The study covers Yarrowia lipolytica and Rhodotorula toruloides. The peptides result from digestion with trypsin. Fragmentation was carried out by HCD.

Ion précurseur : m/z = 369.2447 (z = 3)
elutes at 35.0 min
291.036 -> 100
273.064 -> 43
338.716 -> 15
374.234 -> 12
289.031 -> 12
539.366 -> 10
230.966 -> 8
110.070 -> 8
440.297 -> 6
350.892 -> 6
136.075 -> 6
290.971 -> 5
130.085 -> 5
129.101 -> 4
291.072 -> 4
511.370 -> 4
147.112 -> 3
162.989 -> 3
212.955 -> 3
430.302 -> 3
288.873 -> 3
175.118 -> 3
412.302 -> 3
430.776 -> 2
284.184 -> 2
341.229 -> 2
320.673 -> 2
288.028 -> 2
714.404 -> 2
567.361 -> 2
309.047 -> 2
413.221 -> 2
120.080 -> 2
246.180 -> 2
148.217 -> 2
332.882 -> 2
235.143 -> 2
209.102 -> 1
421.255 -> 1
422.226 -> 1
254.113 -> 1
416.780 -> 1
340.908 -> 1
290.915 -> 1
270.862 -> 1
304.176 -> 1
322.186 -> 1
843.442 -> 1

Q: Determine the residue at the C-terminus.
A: Residue: lysine (K).

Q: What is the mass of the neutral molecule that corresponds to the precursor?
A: The value is 1104.712 Da, the product of (m/z − 1.00728) and 3.

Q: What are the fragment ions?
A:
mz,ion
110.070,immonium H
129.101,y1-H2O
130.085,y1-NH3
147.112,y1
246.180,y2
284.184,y5^2+
322.186,int(HAL)
338.716,b6^2+
341.229,b3
374.234,b7^2+
412.302,a4
421.255,int(VHAL)
430.302,y4
430.776,b8^2+
440.297,b4
511.370,a5
539.366,b5
567.361,y5

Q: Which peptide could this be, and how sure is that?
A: RLAVVHALVK
How sure: 0.99

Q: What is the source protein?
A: DNA-directed RNA polymerase subunit (RHTO0S_10e07690g, A0A061B639, Rhodotorula toruloides), residues 138 to 147 (other genes whose proteins hold it: 3).